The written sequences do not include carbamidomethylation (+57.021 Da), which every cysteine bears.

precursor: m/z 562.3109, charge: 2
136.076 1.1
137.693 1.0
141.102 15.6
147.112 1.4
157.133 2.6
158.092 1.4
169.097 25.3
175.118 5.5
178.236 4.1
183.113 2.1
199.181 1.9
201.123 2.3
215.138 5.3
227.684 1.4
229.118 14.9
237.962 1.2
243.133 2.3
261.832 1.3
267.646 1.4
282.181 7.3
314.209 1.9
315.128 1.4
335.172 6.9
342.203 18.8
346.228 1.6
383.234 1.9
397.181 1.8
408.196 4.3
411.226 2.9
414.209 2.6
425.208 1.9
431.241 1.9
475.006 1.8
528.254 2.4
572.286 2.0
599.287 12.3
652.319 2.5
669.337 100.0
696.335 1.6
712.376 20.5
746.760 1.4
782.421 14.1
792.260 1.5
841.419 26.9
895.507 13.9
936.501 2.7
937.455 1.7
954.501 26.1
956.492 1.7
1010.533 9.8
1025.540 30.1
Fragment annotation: 175.118 = y1; 572.286 = y4; 669.337 = y5; 335.172 = y5^2; 782.421 = y6; 895.507 = y7; 1010.533 = y8; 229.118 = b2; 342.203 = b3; 158.092 = y1-NH3; 201.123 = a2; 314.209 = a3; 408.196 = int. PFY; 136.076 = Y immonium
What it could be:
1) LDLLPFYSR (confidence 0.99)
Modifications: none
Calculated mass: 1122.6073 Da
Mass error: -0.1 ppm
Backbone bonds with an ion: 6 of 8
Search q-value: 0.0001
Residues the ladder does not order: F6-S8

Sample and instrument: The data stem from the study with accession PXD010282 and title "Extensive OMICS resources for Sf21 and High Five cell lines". The study's record names Spodoptera frugiperda and Trichoplusia ni. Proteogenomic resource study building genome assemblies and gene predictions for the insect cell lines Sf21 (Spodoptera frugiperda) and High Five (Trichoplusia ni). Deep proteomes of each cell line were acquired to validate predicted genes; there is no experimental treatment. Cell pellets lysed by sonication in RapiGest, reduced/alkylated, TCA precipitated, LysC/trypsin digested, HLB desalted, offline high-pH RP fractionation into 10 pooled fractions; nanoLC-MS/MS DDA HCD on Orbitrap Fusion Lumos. Sample details: strain: High Five; material: cells; extract: tryptic peptides, high pH reversed-phase prefractionated; method: MaxQuant Andromeda peak list, HCD FTMS. Proteolytic enzyme: trypsin. Processing: isotope clusters collapsed and converted to charge 1; other peaks left as measured.